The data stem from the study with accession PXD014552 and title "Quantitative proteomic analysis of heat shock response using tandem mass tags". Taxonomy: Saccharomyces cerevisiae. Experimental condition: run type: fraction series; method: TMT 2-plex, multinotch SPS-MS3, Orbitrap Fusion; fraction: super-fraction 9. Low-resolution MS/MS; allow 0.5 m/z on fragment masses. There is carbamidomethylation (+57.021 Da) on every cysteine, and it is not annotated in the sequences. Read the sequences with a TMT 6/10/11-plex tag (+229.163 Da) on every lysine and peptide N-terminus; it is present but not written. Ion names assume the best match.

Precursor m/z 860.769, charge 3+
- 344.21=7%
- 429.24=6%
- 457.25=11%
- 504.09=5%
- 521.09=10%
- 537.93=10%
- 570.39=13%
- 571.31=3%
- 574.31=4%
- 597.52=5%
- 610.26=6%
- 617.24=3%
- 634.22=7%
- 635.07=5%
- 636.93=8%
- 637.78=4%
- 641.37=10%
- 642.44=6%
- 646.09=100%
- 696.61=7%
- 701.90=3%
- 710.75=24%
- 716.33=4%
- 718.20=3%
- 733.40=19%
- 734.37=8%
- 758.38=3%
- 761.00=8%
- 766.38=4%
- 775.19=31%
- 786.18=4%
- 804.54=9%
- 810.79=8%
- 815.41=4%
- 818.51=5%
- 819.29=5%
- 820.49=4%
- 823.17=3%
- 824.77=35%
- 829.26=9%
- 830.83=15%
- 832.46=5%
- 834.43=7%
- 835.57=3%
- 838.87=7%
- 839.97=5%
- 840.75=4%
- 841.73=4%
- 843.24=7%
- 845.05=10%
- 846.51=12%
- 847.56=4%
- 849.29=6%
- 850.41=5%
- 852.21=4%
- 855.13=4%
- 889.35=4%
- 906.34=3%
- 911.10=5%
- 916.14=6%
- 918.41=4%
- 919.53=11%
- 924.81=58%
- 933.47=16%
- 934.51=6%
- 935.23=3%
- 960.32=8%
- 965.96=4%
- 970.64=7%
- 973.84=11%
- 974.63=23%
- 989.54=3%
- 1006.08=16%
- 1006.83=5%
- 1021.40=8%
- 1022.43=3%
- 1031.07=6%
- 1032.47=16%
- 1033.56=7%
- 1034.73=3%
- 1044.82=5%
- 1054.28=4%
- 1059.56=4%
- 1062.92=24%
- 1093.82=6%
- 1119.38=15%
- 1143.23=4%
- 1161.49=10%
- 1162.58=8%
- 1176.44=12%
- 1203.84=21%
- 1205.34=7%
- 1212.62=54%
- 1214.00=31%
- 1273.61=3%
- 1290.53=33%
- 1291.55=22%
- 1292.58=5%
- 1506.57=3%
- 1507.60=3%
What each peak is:
mz,ion
344.21,b1
429.24,a2
457.25,b2
521.09,y4
537.93,b7 2+
570.39,b3
571.31,b3 M+1
617.24,y5-NH3
634.22,y5
641.37,b4
642.44,b4 M+1
646.09,y11 2+ or b9 2+
710.75,b10 2+
716.33,y6-NH3
733.40,y6
734.37,y6 M+1
775.19,b11 2+
804.54,b5
824.77,b12 2+
918.41,b6
924.81,b14 2+
933.47,y8
934.51,y8 M+1
973.84,b15 2+
1006.08,y17 2+
1032.47,y9
1033.56,y9 M+1
1062.92,y18 2+
1119.38,y19 2+
1161.49,y10
1162.58,y10 M+1
1203.84,b19 2+
1290.53,y11
1291.55,y11 M+1
1506.57,y13
1507.60,y13 M+1
Rank 1: NLIAYNRTDEEVAEVIGCER, 99%
Modifications: only the fixed ones
Molecular formula: C106[13C]4H179N30[15N]O38S
Calculated monoisotopic mass: 2579.2853 Da
Bonds covered: 15 of 19
Taxon: Saccharomyces cerevisiae
Measured neutral mass: 2579.285 Da
Order not shown by the fragments: T8-D9, A13-E14, G17-E19